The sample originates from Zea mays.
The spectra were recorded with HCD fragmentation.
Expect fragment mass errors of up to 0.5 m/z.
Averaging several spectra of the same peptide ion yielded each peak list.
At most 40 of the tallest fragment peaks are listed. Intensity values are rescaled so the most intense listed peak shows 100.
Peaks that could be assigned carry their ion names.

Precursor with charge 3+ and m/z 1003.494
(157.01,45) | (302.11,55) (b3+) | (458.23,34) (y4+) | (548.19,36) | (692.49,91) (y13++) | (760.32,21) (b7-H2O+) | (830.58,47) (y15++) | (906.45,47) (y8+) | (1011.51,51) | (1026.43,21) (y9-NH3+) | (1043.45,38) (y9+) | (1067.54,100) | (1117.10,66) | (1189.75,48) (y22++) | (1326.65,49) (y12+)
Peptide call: SN[Deamidated]VVDDM[Oxidation]VSSNAILYGPGEHPDHVVVIK [90%]
Bond coverage: 8 of 27